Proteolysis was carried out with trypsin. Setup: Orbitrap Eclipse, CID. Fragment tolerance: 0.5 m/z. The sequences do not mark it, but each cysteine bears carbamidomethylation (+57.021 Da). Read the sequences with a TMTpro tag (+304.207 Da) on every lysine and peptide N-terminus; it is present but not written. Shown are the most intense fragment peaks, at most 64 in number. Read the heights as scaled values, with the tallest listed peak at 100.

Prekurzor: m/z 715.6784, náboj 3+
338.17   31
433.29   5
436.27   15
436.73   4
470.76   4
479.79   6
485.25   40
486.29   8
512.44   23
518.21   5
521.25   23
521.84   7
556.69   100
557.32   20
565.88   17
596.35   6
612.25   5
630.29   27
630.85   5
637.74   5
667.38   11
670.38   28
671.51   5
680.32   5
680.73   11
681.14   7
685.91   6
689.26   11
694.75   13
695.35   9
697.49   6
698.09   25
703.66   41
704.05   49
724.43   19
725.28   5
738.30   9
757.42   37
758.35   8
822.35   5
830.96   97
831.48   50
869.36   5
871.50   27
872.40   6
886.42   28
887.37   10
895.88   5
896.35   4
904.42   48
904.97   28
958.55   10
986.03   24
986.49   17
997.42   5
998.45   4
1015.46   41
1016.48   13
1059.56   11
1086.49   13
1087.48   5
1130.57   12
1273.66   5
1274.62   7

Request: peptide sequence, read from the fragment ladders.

The 3+ precursor at m/z 715.6784 corresponds to a neutral mass of 2144.013 Da.

y ladder as read from the C-terminus, with water plus a proton (19.018) as the base:
y2 338.17: +319.15 = a gap consistent with R + Y
y3 485.25: +147.08 = F
y5 670.38: +185.13 = a gap consistent with A + N, or G + Q
y6 757.42: +87.04 = S
y7 886.42: +129.00 = E
y8 1015.46: +129.04 = E
y9 1086.49: +71.03 = A
y11 1274.62: +188.13 = a gap consistent with G + M, or S + T
Interval from the last y ion to the full peptide (MH+): 870.40 = unidentified residues

Here is the b series, read from the N-terminus and starting from a proton (1.007):
b1 433.29: +432.28 = Q with the terminal +304.21
b2 596.35: +163.06 = Y
b3 667.38: +71.03 = A
b4 724.43: +57.05 = G
b5 871.50: +147.07 = F
b6 958.55: +87.05 = S
b7 1059.56: +101.01 = T
b8 1130.57: +71.01 = A

Reading, N- to C-terminus: QYAGFSTAEES[185.13]F[319.15] (unresolved stretches are given as masses).

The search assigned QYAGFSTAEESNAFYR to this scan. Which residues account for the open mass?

185.13: NA, 185.080 by calculation
319.15: YR, 319.164 by calculation
Peptide mass: 2144.014 Da (calculated).

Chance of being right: 99%
Assigned peaks: 556.69 [b8-H2O 2+]; 830.96 [b13 2+]; 904.42 [b14 2+]; 1015.46 [y8]; 485.25 [y3]; 757.42 [y6]; 338.17 [y2]; 886.42 [y7]; 670.38 [y5]; 871.50 [b5]; 630.29 [b9 2+]; 986.03 [b15 2+]; 724.43 [b4]; 565.88 [b8 2+]; 436.27 [b5 2+]; 1086.49 [y9]; 694.75 [b10 2+]; 1016.48 [y8 13C]; 1130.57 [b8]; 667.38 [b3]; 1059.56 [b7]; 887.37 [y7 13C]; 958.55 [b6]; 738.30 [b11 2+]; 758.35 [y6 13C]; 486.29 [y3 13C]; 1274.62 [y11]; 596.35 [b2]; 872.40 [b5 13C]; 685.91 [b10-H2O 2+]; 725.28 [b4 13C]; 997.42 [y8-H2O]; 433.29 [b1]; 637.74 [y11 2+]; 1087.48 [y9 13C]; 671.51 [y5 13C]; 869.36 [y7-NH3]